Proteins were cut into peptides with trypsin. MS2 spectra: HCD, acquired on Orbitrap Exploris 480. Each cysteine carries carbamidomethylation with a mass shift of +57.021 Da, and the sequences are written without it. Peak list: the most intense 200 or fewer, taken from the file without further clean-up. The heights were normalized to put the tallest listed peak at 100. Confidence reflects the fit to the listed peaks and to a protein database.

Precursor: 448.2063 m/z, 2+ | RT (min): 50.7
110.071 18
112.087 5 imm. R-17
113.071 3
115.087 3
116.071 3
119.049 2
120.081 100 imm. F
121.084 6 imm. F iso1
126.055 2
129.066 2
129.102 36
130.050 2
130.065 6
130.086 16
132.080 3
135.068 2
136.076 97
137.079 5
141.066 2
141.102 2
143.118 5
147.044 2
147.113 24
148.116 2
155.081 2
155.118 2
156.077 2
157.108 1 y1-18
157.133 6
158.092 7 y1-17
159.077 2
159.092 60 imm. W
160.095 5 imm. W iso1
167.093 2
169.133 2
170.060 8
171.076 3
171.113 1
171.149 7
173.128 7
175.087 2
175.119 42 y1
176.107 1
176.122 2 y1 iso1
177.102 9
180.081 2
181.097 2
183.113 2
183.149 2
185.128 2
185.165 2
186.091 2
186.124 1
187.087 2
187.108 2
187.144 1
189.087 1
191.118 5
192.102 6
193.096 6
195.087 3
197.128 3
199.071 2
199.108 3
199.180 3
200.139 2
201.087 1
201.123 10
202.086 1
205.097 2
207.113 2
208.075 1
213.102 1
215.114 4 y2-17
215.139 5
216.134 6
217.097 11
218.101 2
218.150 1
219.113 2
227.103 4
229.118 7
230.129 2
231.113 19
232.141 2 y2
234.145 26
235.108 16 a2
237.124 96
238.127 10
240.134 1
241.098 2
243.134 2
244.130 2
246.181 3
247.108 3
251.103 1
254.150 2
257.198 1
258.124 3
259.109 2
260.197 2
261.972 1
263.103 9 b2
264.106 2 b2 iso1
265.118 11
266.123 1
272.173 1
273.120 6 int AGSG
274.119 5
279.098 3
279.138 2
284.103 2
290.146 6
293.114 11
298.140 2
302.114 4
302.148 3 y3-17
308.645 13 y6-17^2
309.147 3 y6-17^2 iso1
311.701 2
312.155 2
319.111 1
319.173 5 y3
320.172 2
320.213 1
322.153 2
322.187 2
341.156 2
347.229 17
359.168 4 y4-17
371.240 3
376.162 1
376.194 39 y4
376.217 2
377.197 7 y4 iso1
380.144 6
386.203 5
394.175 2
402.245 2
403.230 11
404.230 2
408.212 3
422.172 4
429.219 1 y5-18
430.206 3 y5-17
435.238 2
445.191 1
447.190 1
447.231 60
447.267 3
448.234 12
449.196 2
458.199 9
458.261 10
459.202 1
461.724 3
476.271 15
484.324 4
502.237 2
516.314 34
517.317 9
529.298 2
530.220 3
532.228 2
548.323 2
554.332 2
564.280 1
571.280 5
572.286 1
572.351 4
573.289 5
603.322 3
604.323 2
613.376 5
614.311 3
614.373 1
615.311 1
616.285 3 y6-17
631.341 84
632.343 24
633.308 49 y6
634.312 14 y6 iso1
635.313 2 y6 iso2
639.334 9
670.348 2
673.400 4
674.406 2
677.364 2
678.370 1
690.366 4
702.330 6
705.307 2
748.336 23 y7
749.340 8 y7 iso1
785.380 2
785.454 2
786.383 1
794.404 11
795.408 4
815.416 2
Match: FDWAGSGR
Certainty: highly likely
PTMs: none | Chemical formula: C40H54N12O12 | Precursor mass error: -0.4 ppm | Cleavages seen: 6 of 7 | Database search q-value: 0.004 | Precursor neutral mass: 894.398 Da | Order not shown by the fragments: W3-A4